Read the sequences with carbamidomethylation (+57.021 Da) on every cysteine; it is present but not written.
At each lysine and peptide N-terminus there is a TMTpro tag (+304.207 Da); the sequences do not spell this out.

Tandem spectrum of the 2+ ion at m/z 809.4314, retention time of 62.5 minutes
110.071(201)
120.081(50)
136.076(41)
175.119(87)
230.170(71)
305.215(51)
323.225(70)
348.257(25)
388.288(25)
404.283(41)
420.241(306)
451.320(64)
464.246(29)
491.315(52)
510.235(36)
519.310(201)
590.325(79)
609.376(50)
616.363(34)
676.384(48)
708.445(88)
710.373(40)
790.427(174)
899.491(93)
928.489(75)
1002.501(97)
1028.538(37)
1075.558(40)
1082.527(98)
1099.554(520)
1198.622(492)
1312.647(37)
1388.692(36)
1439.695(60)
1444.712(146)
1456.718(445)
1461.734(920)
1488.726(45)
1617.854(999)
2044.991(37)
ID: DVPPWENTSLR [0.99]
PTMs: only the fixed ones | Formula: C66[13C]7H113N17[15N]2O22 | Error: -0.0 ppm | Share of listed intensity explained: 53% | Backbone bonds with an ion: 6 of 10 | Protein: Cyclin-G-associated kinase (Gak, P97874) | Position in protein: 716-726
What each peak is: y1 175.12, tag ion 305.22, b1 420.24, a2 491.32, int. PPWE 510.24, b2 519.31, y5 590.33, b3 616.36, b5 899.49, y8 1002.50, b6 1028.54, y9-NH3 1082.53, y9 1099.55, y10 1198.62, b9-H2O 1312.65, precursor 1617.85

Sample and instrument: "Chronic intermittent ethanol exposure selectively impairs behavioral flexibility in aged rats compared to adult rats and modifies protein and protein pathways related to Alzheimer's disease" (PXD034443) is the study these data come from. Material from Rattus norvegicus was analysed. Recorded for this sample: material: hippocampus; time: young adult (8 weeks old at start); tmt mix: ethanol gavage and water gavage rats; fraction: 19. The protein sample was treated with trypsin for digestion. Spectrometer: Q Exactive HF.